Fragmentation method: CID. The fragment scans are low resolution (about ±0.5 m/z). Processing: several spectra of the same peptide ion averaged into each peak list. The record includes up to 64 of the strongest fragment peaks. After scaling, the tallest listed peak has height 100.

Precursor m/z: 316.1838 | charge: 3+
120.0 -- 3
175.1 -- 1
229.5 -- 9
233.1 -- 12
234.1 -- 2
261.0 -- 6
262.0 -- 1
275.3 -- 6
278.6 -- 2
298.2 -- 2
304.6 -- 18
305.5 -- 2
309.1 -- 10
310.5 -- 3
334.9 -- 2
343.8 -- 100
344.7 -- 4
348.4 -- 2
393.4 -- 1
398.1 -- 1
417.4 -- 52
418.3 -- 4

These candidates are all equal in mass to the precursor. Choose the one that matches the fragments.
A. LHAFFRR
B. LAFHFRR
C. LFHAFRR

Answer: C (LFHAFRR). How many b and y ions match? 4 for A, 3 for B and 7 for C.

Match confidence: 99%
Peak assignments:
y4(2+) 275.3
y5(2+) 343.8
y5(3+) 229.5
y6(2+) 417.4
b2 261.0
b5(2+) 309.1
a2 233.1
F immonium 120.0